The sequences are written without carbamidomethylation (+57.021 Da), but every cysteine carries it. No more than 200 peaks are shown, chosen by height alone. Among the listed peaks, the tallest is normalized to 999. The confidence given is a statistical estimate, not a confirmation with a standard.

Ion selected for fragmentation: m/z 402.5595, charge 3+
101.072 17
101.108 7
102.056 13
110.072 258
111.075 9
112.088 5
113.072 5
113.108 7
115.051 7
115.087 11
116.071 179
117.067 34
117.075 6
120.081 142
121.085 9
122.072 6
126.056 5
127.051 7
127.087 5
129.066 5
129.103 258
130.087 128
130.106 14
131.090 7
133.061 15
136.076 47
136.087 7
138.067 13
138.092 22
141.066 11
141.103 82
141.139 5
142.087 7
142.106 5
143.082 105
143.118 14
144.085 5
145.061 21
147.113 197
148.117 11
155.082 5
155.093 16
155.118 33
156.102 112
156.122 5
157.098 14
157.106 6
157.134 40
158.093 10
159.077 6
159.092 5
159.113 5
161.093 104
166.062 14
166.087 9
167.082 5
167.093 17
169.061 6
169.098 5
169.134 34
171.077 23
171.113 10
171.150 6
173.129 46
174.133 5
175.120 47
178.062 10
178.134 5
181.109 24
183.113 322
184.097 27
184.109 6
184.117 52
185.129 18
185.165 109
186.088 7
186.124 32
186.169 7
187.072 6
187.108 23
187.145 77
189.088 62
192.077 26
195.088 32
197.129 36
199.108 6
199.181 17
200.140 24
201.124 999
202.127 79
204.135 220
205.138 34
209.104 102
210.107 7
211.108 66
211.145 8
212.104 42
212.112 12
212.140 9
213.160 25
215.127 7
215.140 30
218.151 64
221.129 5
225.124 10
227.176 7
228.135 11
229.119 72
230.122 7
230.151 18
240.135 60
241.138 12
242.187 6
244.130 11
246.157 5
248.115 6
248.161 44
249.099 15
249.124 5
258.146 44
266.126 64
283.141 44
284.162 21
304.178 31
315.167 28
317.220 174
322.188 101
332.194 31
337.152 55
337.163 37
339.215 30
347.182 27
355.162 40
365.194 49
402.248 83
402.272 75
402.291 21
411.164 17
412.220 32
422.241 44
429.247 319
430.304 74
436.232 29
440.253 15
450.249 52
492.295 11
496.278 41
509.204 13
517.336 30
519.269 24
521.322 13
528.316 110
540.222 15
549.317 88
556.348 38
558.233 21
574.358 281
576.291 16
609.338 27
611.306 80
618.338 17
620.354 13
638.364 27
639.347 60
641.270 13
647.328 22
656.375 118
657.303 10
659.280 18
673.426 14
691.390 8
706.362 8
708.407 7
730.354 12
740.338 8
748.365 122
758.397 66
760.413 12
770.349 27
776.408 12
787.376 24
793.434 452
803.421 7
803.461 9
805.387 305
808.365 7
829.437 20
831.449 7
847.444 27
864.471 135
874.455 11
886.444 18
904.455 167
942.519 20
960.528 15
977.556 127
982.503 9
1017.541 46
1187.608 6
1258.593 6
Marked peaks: 147.113 [y(1) +K] | 218.151 [y(2) +A] | 332.194 [y(3) +N] | 429.247 [y(4) +P] | 215.127 [y(4)++] | 528.316 [y(5) +V] | 656.375 [y(6) +Q] | 793.434 [y(7) +H] | 864.471 [y(8) +A] | 977.556 [y(9) +L] | 229.119 [b(2) +DI] | 129.103 [y(1)-H2O] | 130.087 [y(1)-NH3] | 200.140 [y(2)-H2O] | 315.167 [y(3)-NH3] | 412.220 [y(4)-NH3] | 639.347 [y(6)-NH3] | 776.408 [y(7)-NH3] | 847.444 [y(8)-NH3] | 960.528 [y(9)-NH3] | 211.108 [b(2)-H2O] | 201.124 [a(2)] | 283.141 [internal PNA] | 322.188 [internal LAH] | 337.163 [internal AHQ] | 365.194 [internal HQV] | 436.232 [internal AHQV] | 450.249 [internal LAHQ] | 101.072 [imm(Q)] | 101.108 [imm(K)] | 110.072 [imm(H)] | 111.075 [imm(H) M+1] | 130.106 [y(1)-H2O M+1] | 131.090 [y(1)-NH3 M+1] | 148.117 [y(1) M+1] | 202.127 [a(2) M+1] | 212.112 [b(2)-H2O M+1] | 230.122 [b(2) M+1]
ID: DILAHQVPNAK
Certainty: almost certain
Chemical formula: C53H88N16O16
Calculated monoisotopic mass: 1204.6564 Da
Error: +0.2 ppm
Bonds covered: 9 of 10
Protein: Ribosome biogenesis protein NOP53 (Nop53, Q8BK35)
Position in protein: 133-143
Residues the ladder does not order: D1-I2

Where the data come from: The biological source of the sample is Mus musculus. The peptides come from proteins digested with trypsin. Instrument of acquisition: Q Exactive HF. These are deconvoluted peaks, so an ion of higher charge, the precursor included, can appear at its 1+ m/z.